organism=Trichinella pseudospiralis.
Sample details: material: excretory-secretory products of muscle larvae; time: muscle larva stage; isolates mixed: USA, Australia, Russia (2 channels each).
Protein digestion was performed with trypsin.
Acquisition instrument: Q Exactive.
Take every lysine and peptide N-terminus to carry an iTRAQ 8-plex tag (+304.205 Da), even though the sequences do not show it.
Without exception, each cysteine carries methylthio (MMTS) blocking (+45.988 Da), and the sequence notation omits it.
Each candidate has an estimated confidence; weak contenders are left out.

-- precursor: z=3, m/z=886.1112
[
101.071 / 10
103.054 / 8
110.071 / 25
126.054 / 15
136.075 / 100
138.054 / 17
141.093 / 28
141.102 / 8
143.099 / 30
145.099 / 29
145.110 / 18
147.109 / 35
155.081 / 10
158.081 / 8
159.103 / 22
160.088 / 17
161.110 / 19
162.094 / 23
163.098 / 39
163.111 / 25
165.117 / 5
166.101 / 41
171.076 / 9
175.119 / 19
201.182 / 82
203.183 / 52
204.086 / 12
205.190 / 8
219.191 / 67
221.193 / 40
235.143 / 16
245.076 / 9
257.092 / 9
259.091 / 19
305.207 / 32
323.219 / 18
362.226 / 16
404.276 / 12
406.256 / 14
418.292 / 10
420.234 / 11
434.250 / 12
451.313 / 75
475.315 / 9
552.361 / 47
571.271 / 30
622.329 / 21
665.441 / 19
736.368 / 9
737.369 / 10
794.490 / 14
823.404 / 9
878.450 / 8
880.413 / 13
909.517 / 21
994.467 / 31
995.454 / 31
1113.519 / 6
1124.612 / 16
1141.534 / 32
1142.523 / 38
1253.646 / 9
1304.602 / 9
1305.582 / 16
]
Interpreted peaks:
- y1 +K, 451.313
- y2 +T, 552.361
- y3 +L, 665.441
- y4 +E, 794.490
- y5 +D, 909.517
- y8 +GSA, 1124.612
- y9 +E, 1253.646
- b1 +T, 406.256
- b3 +TD, 622.329
- b4 +N, 736.368
- b5 +S, 823.404
- b6 +G, 880.413
- b7 +N, 994.467
- b8 +F, 1141.534
- b9 +Y, 1304.602
- imm Y, 136.075
Proposed peptide: TTDNSGNFYVEGSADELTK - very high, 99%
Mods: only the fixed ones | Intensity explained: 30% | Backbone bonds with an ion: 15 of 18 | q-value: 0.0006 | Protein: Transthyretin-like protein 46 (ttr-46, A0A0V1FSB9) | Observed mass: 2655.312 Da